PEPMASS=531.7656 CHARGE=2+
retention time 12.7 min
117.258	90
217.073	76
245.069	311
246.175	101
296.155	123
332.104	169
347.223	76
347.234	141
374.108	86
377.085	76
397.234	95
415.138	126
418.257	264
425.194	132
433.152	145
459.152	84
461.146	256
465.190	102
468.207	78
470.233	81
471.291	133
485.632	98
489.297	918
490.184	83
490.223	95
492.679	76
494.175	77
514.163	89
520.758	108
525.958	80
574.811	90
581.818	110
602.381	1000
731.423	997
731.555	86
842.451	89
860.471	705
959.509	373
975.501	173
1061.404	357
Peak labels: y6 (602.381) | y7 (731.423) | y5 (489.297) | y8 (860.471) | y4 (418.257) | b4 (461.146) | y9 (975.501) | b3 (332.104) | a4 (433.152) | y3 (347.234) | y5-18 (471.291) | y2 (246.175) | y8-18 (842.451)
Call: SDEEIAATVK
Match probability: 0.99
Could also be: nothing close
PTMs: none
Elemental formula: C44H75N11O19
Calculated mass: 1061.5241 Da
Precursor mass error: -7.0 ppm
Matched intensity: 61%
Measured neutral mass: 1061.517 Da
Order not fixed by the main ion series: V9-K10

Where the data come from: The protease here was trypsin.